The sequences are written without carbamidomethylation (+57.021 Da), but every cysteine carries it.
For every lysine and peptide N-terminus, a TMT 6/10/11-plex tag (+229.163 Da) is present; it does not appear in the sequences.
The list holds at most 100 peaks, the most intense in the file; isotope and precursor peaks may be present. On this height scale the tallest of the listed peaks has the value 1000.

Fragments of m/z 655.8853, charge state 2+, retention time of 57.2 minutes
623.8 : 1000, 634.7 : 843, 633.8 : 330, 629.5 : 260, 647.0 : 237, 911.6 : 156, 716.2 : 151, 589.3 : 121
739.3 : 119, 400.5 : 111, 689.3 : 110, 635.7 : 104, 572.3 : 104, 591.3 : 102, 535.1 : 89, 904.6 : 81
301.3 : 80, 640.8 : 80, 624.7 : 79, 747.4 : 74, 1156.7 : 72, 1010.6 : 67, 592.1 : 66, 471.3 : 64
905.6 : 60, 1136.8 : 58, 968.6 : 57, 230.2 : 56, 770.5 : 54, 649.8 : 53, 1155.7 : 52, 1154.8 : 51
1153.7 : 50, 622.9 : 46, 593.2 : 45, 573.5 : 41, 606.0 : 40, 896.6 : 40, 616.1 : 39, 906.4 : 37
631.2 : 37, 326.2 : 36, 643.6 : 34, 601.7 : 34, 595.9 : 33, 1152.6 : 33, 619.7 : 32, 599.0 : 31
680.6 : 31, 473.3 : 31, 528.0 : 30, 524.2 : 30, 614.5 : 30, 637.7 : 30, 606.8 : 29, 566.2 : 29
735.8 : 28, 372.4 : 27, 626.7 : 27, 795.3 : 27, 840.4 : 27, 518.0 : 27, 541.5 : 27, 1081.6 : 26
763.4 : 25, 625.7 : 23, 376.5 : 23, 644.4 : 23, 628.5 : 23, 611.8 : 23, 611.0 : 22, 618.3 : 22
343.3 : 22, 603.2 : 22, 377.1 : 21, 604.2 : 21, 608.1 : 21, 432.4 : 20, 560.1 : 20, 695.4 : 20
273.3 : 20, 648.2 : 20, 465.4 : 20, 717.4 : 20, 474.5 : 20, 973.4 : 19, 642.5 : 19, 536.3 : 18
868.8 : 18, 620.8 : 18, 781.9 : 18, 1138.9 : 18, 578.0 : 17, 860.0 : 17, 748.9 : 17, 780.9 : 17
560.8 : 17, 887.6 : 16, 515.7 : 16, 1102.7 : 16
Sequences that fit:
* AVATPTPTPAR - 99%
Mods: only the fixed ones
Formula: C55[13C]4H100N15[15N]O17
Precursor error: +0.3 ppm
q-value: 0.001
Organism: Paratrimastix pyriformis
Order not fixed by the main ion series: P5-T6, P7-T8, P9-A10
Fragment ions:
  301.3 b1
  326.2 y3-NH3
  343.3 y3
  372.4 a2
  400.5 b2
  471.3 b3
  541.5 y5
  572.3 b4
  573.5 b4 iso1
  647.0 prec-H2O²⁺
  739.3 y7
  770.5 b6
  840.4 y8
  911.6 y9
  968.6 b8
  1010.6 y10
  1136.8 b10

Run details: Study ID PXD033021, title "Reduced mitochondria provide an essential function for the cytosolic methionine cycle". Biological source: Paratrimastix pyriformis. Experimental condition: material: cells; tmt channels: differential centrifugation subcellular fractions (LOPIT). Enzyme: trypsin. Acquisition details: instrument Orbitrap Fusion, fragmentation CID. Fragments were measured at unit resolution, so match them within 0.5 m/z.